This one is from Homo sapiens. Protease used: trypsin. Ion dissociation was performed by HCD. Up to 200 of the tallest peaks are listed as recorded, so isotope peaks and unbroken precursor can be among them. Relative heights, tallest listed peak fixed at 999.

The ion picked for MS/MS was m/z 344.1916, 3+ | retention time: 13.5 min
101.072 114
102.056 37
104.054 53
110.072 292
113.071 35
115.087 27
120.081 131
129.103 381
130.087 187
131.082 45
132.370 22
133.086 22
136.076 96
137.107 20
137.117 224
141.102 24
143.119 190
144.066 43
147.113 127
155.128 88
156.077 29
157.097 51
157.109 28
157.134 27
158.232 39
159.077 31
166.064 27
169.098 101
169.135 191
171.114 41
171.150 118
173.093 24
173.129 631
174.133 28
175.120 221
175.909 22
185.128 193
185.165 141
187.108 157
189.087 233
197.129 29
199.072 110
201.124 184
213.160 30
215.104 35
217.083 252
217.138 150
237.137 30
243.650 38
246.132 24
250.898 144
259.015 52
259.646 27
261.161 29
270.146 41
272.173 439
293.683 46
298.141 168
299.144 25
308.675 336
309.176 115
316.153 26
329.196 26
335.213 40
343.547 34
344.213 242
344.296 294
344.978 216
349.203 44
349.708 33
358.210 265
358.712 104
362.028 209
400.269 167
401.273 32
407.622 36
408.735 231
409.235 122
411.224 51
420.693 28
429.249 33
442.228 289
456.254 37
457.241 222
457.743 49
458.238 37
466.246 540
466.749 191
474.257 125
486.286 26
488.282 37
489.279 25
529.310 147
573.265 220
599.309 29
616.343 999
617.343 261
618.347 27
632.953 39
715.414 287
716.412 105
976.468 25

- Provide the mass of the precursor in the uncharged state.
  The expression (m/z − 1.00728) × 3 evaluates to 1029.553 Da.

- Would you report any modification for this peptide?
  No, nothing to report.

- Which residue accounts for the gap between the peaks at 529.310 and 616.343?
  Delta = 87.033; match: serine (S) (residue mass 87.032).

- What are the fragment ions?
  m/z 102.056: immonium E
m/z 157.109: y1-H2O
m/z 175.120: y1
m/z 187.108: a2
m/z 215.104: b2
m/z 272.173: y2
m/z 298.141: b3-H2O
m/z 299.144: b3-H2O iso1
m/z 308.675: y5++
m/z 309.176: y5++ iso1
m/z 316.153: b3
m/z 349.203: y6-H2O++
m/z 358.210: y6++
m/z 358.712: y6++ iso1
m/z 400.269: y3
m/z 401.273: y3 iso1
m/z 408.735: y7++
m/z 409.235: y7++ iso1
m/z 457.241: y8-H2O++
m/z 457.743: y8-H2O++ iso1
m/z 466.246: y8++
m/z 466.749: y8++ iso1
m/z 529.310: y4
m/z 616.343: y5
m/z 617.343: y5 iso1
m/z 618.347: y5 iso2
m/z 715.414: y6
m/z 716.412: y6 iso1

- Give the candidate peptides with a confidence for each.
  VDTVSEKPR
Reliability: 99%